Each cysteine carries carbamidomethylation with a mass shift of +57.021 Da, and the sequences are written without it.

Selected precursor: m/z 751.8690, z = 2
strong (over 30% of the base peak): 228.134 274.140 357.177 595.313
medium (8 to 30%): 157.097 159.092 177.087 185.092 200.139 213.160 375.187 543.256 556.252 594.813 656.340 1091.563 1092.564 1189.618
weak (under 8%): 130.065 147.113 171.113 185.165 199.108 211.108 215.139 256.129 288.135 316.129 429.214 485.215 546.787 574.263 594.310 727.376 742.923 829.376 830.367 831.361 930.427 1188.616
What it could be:
  NLEWIAGGTWTPSA, 0.99
Formula: C69H99N17O21
Precursor error: +2.2 ppm
Matched intensity: 64%
From protein: Collagen alpha-2(VI) chain (COL6A2, P12110)
Position in protein: 693-706
Protein's organism: Homo sapiens
Peptide ends: one end was not made by the enzyme
Annotation: y2 at 177.087; y3 at 274.140; y4 at 375.187; b2 at 228.134; b3 at 357.177; b4 at 543.256; b5 at 656.340; b6 at 727.376; y3-H2O at 256.129; y9-H2O at 829.376; b2-NH3 at 211.108; a2 at 200.139; internal-PS-CO at 157.097; internal-TP-CO at 171.113; internal-PS at 185.092; internal-TP at 199.108; internal-TW at 288.135; internal-EW at 316.129; internal-LEW at 429.214; W immonium at 159.092

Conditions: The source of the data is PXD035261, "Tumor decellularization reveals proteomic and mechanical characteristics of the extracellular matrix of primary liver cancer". This sample is of Homo sapiens origin. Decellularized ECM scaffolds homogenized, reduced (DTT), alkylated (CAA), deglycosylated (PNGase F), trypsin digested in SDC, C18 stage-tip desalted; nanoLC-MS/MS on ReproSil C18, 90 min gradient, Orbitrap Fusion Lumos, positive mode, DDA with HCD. Protease for the digest: trypsin. Spectra from Orbitrap Fusion Lumos, fragmentation method HCD.